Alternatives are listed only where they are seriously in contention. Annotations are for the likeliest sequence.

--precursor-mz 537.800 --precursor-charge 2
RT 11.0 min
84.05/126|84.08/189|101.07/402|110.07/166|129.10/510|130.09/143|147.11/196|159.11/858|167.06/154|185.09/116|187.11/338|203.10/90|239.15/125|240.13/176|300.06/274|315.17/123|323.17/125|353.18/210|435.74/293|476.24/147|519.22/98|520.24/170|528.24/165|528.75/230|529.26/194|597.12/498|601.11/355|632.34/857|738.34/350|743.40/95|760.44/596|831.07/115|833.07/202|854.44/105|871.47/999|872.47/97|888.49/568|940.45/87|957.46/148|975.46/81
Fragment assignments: 147.11 is y1+ +K; 476.24 is y4+ +NSQ; 632.34 is y6+ +GV; 760.44 is y7+ +K; 888.49 is y8+ +Q; 187.11 is b2+ +SV; 315.17 is b3+ +Q; 129.10 is y1-H2O+; 130.09 is y1-NH3+; 743.40 is y7-NH3+; 435.74 is y8-H2O++; 159.11 is a2+; 84.05 is imm(Q-NH3); 84.08 is imm(K-NH3); 101.07 is imm(Q)
Best candidate: SVQKGVNSQK
Certainty: 0.99
Formula: C44H79N15O16
Calculated mass: 1073.5829 Da
Matched intensity: 51%
Cleavages seen: 5 of 9
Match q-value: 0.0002
Order not shown by the fragments: S1-V2, G5-V6, N7-Q9

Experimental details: Derived from Homo sapiens. The peptides went into the measurement without being digested by a protease. Spectra were acquired on orbitrap.